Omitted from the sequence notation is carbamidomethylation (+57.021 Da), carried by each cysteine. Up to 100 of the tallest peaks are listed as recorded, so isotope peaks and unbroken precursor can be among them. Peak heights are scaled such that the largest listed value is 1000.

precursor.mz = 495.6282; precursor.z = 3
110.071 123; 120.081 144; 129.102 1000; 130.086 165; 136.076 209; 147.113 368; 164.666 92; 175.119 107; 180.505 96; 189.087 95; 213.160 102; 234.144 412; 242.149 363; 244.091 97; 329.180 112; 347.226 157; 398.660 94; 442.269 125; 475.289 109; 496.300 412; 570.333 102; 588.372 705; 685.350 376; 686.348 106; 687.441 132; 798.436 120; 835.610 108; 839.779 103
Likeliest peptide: AKEIGADLVLQISK (firm, 99%)
Modified residues: none
Chemical formula: C66H117N17O21
Mass error: +1.2 ppm
Share of listed intensity explained: 74%
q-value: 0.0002
Protein: Sorbitol dehydrogenase (SORD, Q00796)
Residues: 213-226
Order not fixed by the main ion series: A1-E3, G5-A6
Peak identities:
ion	m/z
y1-H2O+	129.102
y1-NH3+	130.086
y1+	147.113
int(LV)	213.160
y2+	234.144
int(LQ)	242.149
int(GAD)	244.091
b3+	329.180
y3+	347.226
b4+	442.269
y4+	475.289
b6+	570.333
y5+	588.372
b7+	685.350
b7+ isotope	686.348
y6+	687.441
b8+	798.436

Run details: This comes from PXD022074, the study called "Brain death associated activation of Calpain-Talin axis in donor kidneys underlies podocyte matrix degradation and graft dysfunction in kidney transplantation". The sample material stems from Homo sapiens. The sample: run type: fraction series; material: kidney cortex biopsy, pooled; fraction: gel slice 15. Digestion of the proteins employed trypsin. Instrument = Q Exactive HF.